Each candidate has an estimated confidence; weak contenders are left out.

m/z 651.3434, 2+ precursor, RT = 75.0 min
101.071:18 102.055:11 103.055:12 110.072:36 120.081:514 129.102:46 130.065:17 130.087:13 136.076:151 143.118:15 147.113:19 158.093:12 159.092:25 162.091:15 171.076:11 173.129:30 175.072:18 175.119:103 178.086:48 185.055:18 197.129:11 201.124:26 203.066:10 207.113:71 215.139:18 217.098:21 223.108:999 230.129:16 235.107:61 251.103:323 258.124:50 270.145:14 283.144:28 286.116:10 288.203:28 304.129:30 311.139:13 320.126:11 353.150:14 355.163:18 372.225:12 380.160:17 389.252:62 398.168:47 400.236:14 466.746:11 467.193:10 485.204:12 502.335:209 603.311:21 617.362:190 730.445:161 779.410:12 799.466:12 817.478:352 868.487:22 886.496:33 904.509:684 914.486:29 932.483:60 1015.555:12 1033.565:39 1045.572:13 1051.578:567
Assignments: 175.119 = y1 +R, 288.203 = y2 +I, 389.252 = y3 +T, 502.335 = y4 +L, 617.362 = y5 +N[+0.9840], 730.445 = y6 +L, 817.478 = y7 +S, 904.509 = y8 +S, 1051.578 = y9 +F, 251.103 = b2 +SY, 398.168 = b3 +F, 485.204 = b4 +S, 158.093 = y1-NH3, 372.225 = y3-NH3, 799.466 = y7-H2O, 400.236 = y7-H2O++, 886.496 = y8-H2O, 1033.565 = y9-H2O, 380.160 = b3-H2O, 467.193 = b4-H2O, 223.108 = a2, 173.129 = SL-CO internal, 175.072 = SS internal, 197.129 = LT-H2O internal, 201.124 = SL internal, 207.113 = FS-CO internal, 215.139 = LT internal, 217.098 = FS-H2O internal, 235.107 = FS internal, 283.144 = YF-CO internal, 311.139 = YF internal, 120.081 = imm(F), 136.076 = imm(Y)
Hits:
1. SYFSSLN[+0.9840]LTIR [99%]
PTMs: deamidation on N7 | Elemental formula: C59H92N14O19 | Theoretical neutral mass: 1300.6663 Da | Observed mass: 1300.672 Da | Order taken from the database: S1-Y2

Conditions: organism=Homo sapiens. Peptides were produced with trypsin as the protease. For these spectra the fragmentation method was HCD.